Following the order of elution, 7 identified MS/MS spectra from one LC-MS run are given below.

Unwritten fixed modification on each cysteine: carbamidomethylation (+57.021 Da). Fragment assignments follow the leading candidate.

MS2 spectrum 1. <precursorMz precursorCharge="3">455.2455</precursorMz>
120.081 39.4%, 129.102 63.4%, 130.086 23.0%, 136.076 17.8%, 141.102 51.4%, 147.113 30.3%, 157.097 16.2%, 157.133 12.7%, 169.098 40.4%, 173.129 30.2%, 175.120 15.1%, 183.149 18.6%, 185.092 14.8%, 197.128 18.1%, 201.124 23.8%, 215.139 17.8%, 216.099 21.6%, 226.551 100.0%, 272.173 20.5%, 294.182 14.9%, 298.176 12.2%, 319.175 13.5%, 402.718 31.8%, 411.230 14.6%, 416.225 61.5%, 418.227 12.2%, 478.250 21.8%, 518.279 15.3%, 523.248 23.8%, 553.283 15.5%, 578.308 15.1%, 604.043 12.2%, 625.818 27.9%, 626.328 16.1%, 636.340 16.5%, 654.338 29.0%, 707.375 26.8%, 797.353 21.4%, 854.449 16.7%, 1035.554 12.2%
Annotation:
* 147.113 = y1
* 294.182 = y2
* 411.230 = y6^2
* 1035.554 = y8
* 518.279 = y8^2
* 625.818 = y10^2
* 201.124 = b2
* 129.102 = y1-H2O
* 130.086 = y1-NH3
* 402.718 = y6-NH3^2
* 173.129 = a2
* 120.081 = F immonium
Possible peptides:
#1 ISQVDEREIFK (prob. 0.99)
Another precursor seems to contribute: LPSLTTVTHPSGR [z=3] - y1 175.120, b3 298.176, y3 319.175, y4 416.225, y5 553.283, y6 654.338, y8 854.449

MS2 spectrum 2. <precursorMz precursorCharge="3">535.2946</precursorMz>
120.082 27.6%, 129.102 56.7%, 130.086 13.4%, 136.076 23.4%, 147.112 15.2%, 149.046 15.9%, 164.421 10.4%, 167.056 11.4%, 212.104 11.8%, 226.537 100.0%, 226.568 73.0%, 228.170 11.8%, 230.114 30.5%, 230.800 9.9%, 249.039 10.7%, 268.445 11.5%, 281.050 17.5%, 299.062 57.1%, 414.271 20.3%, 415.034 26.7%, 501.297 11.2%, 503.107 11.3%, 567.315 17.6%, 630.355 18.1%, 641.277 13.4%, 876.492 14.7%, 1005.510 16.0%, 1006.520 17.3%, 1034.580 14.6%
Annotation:
* 147.112 = y1
* 414.271 = y4
* 501.297 = y5
* 630.355 = y6
* 876.492 = y8
* 1005.510 = y9
* 567.315 = y10^2
* 230.114 = b2
* 129.102 = y1-H2O
* 130.086 = y1-NH3
* 212.104 = b2-H2O
* 120.082 = F immonium
* 1006.520 = y9 M+1
Possible peptides:
#1 TQAAVKEFVESPLGK (prob. 0.99)

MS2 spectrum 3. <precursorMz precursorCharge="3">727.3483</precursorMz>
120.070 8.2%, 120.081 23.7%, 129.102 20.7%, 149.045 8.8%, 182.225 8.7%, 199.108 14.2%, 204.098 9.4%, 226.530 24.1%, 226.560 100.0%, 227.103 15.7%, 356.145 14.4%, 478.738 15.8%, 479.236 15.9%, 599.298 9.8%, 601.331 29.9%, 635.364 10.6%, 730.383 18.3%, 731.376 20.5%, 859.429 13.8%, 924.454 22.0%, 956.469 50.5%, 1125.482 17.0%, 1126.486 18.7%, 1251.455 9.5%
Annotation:
* 601.331 = y5
* 730.383 = y6
* 859.429 = y7
* 956.469 = y8
* 478.738 = y8^2
* 1125.482 = b10
* 129.102 = a2
* 356.145 = internal-PEE
* 479.236 = y8^2 M+1
* 1126.486 = b10 M+1
Possible peptides:
#1 VGDYYYHGLGVPEEPETVR (prob. 0.90)

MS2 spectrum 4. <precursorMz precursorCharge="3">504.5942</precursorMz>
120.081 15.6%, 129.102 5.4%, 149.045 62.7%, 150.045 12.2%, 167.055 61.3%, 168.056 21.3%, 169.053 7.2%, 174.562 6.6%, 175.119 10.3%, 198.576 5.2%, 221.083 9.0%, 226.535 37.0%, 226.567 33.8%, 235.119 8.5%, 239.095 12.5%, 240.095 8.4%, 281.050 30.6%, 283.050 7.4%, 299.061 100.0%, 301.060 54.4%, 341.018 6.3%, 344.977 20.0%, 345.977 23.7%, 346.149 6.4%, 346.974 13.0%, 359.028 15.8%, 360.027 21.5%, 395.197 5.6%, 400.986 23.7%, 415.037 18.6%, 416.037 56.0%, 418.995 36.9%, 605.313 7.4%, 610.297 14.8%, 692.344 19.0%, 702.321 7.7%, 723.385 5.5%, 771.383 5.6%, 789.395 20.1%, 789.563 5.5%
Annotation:
* 175.119 = y1
* 605.313 = y5
* 692.344 = y6
* 789.395 = y7
* 395.197 = y7^2
* 235.119 = b2
* 610.297 = b5
* 723.385 = b6
* 771.383 = y7-H2O
* 346.149 = b3-H2O
* 120.081 = F immonium
Possible peptides:
#1 HPEVFIPSGIMER (prob. 0.90)

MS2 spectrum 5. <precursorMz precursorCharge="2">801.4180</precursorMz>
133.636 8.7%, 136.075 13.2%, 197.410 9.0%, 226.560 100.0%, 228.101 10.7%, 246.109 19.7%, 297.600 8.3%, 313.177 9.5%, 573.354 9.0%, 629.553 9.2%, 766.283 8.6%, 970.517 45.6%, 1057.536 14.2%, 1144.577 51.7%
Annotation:
* 573.354 = y4
* 970.517 = y9
* 1057.536 = y10
* 1144.577 = y11
* 246.109 = b3
* 228.101 = b3-H2O
Possible peptides:
#1 SASLVSSPGGADWIVR (prob. 0.90)

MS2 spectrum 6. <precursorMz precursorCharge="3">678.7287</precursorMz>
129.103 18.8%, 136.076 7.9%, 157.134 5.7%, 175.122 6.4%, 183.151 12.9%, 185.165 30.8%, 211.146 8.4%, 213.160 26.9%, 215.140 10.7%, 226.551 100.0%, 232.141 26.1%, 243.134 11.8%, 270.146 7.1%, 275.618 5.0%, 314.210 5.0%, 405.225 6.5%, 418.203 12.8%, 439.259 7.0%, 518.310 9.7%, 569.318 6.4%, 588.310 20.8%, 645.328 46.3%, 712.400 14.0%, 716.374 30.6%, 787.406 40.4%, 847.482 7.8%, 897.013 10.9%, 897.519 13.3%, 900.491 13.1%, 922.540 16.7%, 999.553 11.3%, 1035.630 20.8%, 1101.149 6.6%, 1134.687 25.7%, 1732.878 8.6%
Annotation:
* 175.122 = y1
* 232.141 = y2
* 418.203 = y4
* 588.310 = y6
* 645.328 = y7
* 716.374 = y8
* 787.406 = y9
* 900.491 = y10
* 999.553 = y11
* 712.400 = b7
* 405.225 = b8^2
* 922.540 = b9
* 1035.630 = b10
* 518.310 = b10^2
* 1134.687 = b11
* 183.151 = internal-PL-CO
* 185.165 = internal-IV-CO
* 211.146 = internal-PL
* 213.160 = internal-IV
* 215.140 = internal-LT
Possible peptides:
#1 KSPLTGQPIIVIAAGGIADGR (prob. 0.99)

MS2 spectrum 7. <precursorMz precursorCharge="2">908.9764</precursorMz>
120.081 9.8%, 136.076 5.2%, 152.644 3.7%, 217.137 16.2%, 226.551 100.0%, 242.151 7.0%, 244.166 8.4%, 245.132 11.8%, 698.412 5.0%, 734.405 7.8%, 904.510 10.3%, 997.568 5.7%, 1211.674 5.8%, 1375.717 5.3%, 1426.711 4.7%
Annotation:
* 244.166 = y2
* 997.568 = y10
* 1211.674 = y12
* 242.151 = b2
* 136.076 = Y immonium
Possible peptides:
#1 LQNSYDVDAIVANVAPK (prob. 0.90)

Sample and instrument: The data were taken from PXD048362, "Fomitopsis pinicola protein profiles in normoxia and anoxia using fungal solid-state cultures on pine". The sample was taken from Fomitopsis pinicola. Digestion protease: trypsin. These spectra were measured on Orbitrap Exploris 480.